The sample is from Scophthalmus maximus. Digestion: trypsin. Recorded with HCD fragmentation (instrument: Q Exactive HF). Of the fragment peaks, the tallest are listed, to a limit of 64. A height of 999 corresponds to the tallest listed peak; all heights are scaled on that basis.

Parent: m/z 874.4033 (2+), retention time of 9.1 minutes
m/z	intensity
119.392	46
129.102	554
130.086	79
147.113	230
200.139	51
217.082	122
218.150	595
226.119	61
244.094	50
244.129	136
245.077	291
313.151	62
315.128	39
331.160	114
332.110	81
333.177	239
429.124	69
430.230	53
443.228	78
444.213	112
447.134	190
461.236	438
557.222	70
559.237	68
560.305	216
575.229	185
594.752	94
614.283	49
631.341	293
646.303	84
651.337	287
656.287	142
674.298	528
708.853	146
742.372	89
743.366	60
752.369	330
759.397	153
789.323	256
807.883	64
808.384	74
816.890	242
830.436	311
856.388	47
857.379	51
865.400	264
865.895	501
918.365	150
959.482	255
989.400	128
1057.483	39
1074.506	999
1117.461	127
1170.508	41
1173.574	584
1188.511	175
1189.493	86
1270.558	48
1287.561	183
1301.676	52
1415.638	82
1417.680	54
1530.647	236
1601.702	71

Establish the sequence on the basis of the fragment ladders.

Precursor record: m/z 874.4033 | charge 2+ | neutral mass 1746.792 Da.

The y ions, taken from the C-terminus, build up from water plus a proton (19.018):
y1 147.113: +128.095 = K
y2 218.150: +71.037 = A
y3 333.177: +115.027 = D
y4 461.236: +128.059 = Q
y5 560.305: +99.069 = V
y6 631.341: +71.036 = A
y7 759.397: +128.056 = Q
y8 830.436: +71.039 = A
y9 959.482: +129.046 = E
y10 1074.506: +115.024 = D
y11 1173.574: +99.068 = V
y12 1301.676: +128.102 = K
From: last y ion; to: whole peptide (MH+); difference: 446.12 = an unread stretch

b-ion ladder, read starting at the N-terminus, from a single proton (1.007):
b2 245.077: +244.070 = a gap consistent with D + E, or M(+15.99) + P
b3 332.110: +87.033 = S
b4 447.134: +115.024 = D
b5 575.229: +128.095 = K
b6 674.298: +99.069 = V
b7 789.323: +115.025 = D
b8 918.365: +129.042 = E
b9 989.400: +71.035 = A
b10 1117.461: +128.061 = Q
b11 1188.511: +71.050 = A
b12 1287.561: +99.050 = V
b13 1415.638: +128.077 = Q
b14 1530.647: +115.009 = D
b15 1601.702: +71.055 = A
From the end of the b ladder to the whole peptide (MH+, less water): 128.09 = K

These steps get as far as [244.070]SDKVDEAQAVQDAK, leaving the gaps open.

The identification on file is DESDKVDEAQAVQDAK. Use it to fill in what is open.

DE weighs 244.070, for the gap of 244.070.
Peptide mass: 1746.791 Da (calculated).

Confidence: 99%
What each peak is: y1-H2O+ = 129.102 | y1-NH3+ = 130.086 | y1+ = 147.113 | y2-H2O+ = 200.139 | a2+ = 217.082 | y2+ = 218.150 | int. QD = 244.094 | int. DK = 244.129 | b2+ = 245.077 | int. SDK-H2O = 313.151 | int. QDA = 315.128 | int. SDK = 331.160 | b3+ = 332.110 | y3+ = 333.177 | b4-H2O+ = 429.124 | int. SDKV = 430.230 | y4-H2O+ = 443.228 | y4-NH3+ = 444.213 | b4+ = 447.134 | y4+ = 461.236 | b5-H2O+ = 557.222 | b10++ = 559.237 | y5+ = 560.305 | b5+ = 575.229 | b11++ = 594.752 | y6+ = 631.341 | a6+ = 646.303 | y12++ = 651.337 | b6-H2O+ = 656.287 | b6+ = 674.298 | y13++ = 708.853 | y7-NH3+ = 742.372 | y14-H2O++ = 743.366 | y14++ = 752.369 | y7+ = 759.397 | b7+ = 789.323 | y15-H2O++ = 807.883 | y15-NH3++ = 808.384 | y15++ = 816.890 | y8+ = 830.436 | precursor-H2O++ = 865.400 | precursor-NH3++ = 865.895 | b8+ = 918.365 | y9+ = 959.482 | b9+ = 989.400 | y10-NH3+ = 1057.483 | y10+ = 1074.506 | b10+ = 1117.461 | y11+ = 1173.574 | b11+ = 1188.511 | b12-NH3+ = 1270.558 | b12+ = 1287.561 | y12+ = 1301.676 | b13+ = 1415.638 | b14+ = 1530.647 | b15+ = 1601.702